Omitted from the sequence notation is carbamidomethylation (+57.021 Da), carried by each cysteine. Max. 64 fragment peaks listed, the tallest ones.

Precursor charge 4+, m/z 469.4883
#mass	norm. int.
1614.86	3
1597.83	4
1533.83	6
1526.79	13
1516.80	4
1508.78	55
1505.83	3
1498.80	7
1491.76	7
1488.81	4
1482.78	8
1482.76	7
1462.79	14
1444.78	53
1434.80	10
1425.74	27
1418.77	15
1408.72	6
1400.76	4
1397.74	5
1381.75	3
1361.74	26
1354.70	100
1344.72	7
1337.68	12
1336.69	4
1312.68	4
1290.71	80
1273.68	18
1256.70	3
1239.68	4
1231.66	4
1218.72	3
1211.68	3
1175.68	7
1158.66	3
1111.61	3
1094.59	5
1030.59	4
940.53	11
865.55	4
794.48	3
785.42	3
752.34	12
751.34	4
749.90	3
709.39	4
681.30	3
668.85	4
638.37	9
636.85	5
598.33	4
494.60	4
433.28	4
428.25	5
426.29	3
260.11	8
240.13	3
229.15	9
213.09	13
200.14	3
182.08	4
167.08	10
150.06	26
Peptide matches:
1. RLRPDRVAM(+15.99)QDATAQM (confidence 0.99)
PTMs: oxidation on M9; Chemical formula: C75H131N27O25S2; Calculated mass: 1873.9251 Da; Precursor error: -0.5 ppm; Backbone bonds with an ion: 10 of 15; Protein match: Probable aconitate hydratase, mitochondrial (aco-2, P34455); Residues: 87-102; Protein's organism: Caenorhabditis elegans; Termini: one end was not made by the enzyme
What each peak is:
- b11+, 1354.70
- b11-CH4SO+, 1290.71
- b13-H2O+, 1508.78
- b12+, 1425.74
- y1+, 150.06
- b12-CH4SO+, 1361.74
- b13-CH4SO+, 1462.79
- b13+, 1526.79
- b11-NH3+, 1337.68
- b5+, 638.37
- y2-H2O+, 260.11
- a13+, 1498.80
- b10-CH4SO+, 1175.68
- b14-CH4SO+, 1533.83
- b12-NH3+, 1408.72
- b9-NH3+, 1094.59
- a12+, 1397.74
- b14+, 1597.83
- b10+, 1239.68
- b11-H2O++, 668.85
- b11-H2O+, 1336.69
- a10+, 1211.68
- b9+, 1111.61
- b6+, 794.48
- b3+, 426.29

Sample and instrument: Species: Caenorhabditis elegans. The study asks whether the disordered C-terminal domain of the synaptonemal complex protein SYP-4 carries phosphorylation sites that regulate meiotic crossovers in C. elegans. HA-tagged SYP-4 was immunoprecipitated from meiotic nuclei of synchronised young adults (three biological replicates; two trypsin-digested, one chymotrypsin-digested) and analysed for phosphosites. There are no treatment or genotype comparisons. The enzyme used for digestion was chymotrypsin.